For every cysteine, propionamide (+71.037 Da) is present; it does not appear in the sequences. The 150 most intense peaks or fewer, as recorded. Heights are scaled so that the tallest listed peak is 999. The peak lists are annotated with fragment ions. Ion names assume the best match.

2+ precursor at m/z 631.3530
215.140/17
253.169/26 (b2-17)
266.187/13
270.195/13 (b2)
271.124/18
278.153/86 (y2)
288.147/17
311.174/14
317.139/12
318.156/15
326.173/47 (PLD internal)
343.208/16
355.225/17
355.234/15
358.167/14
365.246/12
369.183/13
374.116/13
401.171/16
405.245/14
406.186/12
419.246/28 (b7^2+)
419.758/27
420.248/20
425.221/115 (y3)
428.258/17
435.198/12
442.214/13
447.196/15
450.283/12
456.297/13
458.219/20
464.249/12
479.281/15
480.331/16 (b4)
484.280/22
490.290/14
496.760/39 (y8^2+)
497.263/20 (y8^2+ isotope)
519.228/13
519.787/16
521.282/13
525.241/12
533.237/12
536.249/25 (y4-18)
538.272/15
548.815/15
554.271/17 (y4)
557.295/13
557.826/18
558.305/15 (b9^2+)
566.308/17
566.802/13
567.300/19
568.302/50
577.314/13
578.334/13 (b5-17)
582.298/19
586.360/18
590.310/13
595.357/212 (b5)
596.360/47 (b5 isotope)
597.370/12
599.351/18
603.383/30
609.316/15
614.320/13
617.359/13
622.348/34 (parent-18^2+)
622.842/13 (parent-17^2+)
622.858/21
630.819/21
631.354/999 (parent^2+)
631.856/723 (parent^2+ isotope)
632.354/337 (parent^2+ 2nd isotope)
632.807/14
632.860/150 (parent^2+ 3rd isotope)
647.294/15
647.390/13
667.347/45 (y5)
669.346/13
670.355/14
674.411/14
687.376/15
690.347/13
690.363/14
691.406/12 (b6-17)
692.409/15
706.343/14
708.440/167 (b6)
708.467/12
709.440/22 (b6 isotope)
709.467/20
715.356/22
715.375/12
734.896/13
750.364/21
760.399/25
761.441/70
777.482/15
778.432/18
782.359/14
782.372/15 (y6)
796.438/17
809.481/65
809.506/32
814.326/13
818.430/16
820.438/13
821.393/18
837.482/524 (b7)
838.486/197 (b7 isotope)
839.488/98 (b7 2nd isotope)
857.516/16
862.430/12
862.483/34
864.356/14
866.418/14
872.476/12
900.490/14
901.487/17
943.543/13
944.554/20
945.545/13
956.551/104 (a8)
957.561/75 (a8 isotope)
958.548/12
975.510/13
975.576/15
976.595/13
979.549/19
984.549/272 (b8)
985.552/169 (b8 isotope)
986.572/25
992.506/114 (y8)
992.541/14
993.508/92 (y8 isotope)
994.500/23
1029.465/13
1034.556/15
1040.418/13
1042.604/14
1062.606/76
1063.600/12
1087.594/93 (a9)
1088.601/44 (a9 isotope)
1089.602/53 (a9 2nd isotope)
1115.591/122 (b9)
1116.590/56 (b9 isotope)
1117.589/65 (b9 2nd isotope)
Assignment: LRPLDIEFMK
Reliability: 50%
Other possibilities: LRPLDLEFMK (prob. 50%)
The sequence fits with Ile and with Leu.

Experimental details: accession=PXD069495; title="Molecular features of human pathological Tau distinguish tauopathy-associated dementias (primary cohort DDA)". Species: Homo sapiens. Conditions of this sample: material: cerebral cortex; clinical group: chronic traumatic encephalopathy; extract: sarkosyl-insoluble fraction. Protease: trypsin. Instrument: timsTOF Pro.